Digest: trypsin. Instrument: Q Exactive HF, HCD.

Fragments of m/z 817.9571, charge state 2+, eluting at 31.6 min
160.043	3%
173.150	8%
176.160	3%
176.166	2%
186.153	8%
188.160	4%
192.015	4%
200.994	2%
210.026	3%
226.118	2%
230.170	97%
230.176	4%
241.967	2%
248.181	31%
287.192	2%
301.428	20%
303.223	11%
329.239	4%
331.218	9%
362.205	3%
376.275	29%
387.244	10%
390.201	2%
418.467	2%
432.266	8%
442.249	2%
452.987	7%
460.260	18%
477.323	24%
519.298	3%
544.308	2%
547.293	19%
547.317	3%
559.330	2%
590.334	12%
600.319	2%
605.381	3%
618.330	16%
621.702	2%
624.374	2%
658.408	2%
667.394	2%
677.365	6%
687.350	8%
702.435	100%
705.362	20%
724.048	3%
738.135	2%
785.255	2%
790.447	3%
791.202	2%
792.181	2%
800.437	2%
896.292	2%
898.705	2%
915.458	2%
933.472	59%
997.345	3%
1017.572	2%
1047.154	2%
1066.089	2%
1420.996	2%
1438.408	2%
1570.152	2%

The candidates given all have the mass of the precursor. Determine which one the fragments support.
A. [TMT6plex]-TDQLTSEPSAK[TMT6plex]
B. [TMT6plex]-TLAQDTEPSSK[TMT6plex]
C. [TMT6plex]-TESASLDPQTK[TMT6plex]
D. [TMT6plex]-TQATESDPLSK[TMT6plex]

Result: C, [TMT6plex]-TESASLDPQTK[TMT6plex]. The b and y ion matches total 2 for A, 2 for B, 11 for C and 2 for D.

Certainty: 0.99
Identified fragments: 376.275 y1 +K[TMT6plex], 477.323 y2 +T, 605.381 y3 +Q, 702.435 y4 +P, 1017.572 y7 +SLD, 331.218 b1 +[TMT6plex]-T, 460.260 b2 +E, 547.293 b3 +S, 618.330 b4 +A, 705.362 b5 +S, 933.472 b7 +LD, 442.249 b2-H2O, 600.319 b4-H2O, 687.350 b5-H2O, 800.437 b6-H2O, 915.458 b7-H2O, 303.223 a1, 432.266 a2, 519.298 a3, 590.334 a4, 677.365 a5, 226.118 internal PQ, 230.170 whole tag